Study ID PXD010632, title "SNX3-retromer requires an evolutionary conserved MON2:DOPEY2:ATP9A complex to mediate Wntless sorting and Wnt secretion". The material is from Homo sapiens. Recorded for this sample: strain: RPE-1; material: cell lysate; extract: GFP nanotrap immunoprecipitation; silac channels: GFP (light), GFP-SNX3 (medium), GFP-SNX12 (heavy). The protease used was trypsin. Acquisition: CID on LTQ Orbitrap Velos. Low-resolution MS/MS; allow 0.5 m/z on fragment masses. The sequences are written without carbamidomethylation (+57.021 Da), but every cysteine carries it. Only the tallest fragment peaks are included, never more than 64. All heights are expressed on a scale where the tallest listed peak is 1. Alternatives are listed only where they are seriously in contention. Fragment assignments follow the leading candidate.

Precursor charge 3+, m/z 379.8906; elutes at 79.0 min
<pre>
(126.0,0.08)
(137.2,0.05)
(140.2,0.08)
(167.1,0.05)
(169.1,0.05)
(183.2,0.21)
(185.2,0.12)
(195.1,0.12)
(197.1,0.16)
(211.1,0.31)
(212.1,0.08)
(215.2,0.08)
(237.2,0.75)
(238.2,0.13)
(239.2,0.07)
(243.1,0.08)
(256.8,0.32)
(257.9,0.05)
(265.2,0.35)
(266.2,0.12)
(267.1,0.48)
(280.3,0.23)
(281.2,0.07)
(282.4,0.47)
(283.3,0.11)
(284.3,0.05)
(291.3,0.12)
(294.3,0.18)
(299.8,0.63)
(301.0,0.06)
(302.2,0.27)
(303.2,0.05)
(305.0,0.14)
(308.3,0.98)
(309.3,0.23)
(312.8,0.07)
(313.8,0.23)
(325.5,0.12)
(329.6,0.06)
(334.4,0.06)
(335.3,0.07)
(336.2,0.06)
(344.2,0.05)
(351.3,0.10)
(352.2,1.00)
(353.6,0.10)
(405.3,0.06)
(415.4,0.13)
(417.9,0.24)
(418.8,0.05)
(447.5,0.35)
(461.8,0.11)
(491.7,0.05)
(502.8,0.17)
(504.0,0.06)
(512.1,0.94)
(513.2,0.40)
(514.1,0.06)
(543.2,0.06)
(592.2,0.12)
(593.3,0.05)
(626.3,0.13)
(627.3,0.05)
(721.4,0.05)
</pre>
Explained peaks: 137.2 is y1-H2O, 256.8 is y4++, 302.2 is y2, 313.8 is b5++, 415.4 is y3, 626.3 is b5, 627.3 is b5 isotope
Interpretation: MR[Label:13C(6)15N(4)]TNLPIFK[Label:13C(6)15N(2)] - confident
PTMs: a heavy SILAC label on R2 and a heavy SILAC label on K9 | Molecular formula: C39[13C]12H86N8[15N]6O12S | Calculated mass: 1136.6495 Da | Mass error: +0.4 ppm | Explained intensity: 10% | Bond coverage: 3 of 8 | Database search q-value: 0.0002 | Protein's organism: Homo sapiens | Measured neutral mass: 1136.650 Da | Residues whose order the peaks leave open: M1-L5, F8-K9